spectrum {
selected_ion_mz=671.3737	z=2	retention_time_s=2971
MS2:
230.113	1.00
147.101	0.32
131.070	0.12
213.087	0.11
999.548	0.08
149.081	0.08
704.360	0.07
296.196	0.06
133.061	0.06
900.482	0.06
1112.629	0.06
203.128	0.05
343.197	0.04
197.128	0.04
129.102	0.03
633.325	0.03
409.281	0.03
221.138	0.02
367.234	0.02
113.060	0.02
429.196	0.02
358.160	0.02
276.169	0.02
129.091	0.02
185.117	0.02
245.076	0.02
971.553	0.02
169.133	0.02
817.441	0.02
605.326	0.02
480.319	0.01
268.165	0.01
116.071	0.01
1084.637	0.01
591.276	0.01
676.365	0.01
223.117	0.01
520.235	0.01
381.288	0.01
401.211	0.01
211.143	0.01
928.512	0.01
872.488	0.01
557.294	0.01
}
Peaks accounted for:
133.061: y1
169.133: PV-CO internal
197.128: PV internal
211.143: IP internal
213.087: y2-NH3
230.113: y2
245.076: DE internal
268.165: APV internal
276.169: b2
296.196: PVV internal
343.197: y3
358.160: DEI internal
367.234: APVV internal
401.211: b7++
409.281: PVVI internal
429.196: DEIA internal
520.235: b4
605.326: a5
633.325: b5
676.365: a6
704.360: b6
872.488: a8
900.482: b8
971.553: a9
999.548: b9
1084.637: a10
1112.629: b10
Ranked matches:
- FKDEIAPVVIPN, probability 0.99
Molecular formula: C63H100N14O18
Calculated mass: 1340.7340 Da
Precursor mass error: -0.9 ppm
Explained intensity: 70%
Cleavages seen: 9 of 11
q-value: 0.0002
Order not shown by the fragments: F1-K2, D3-E4

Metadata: Proteins were digested with trypsin. The instrument was Q Exactive HF, and the fragmentation method was HCD.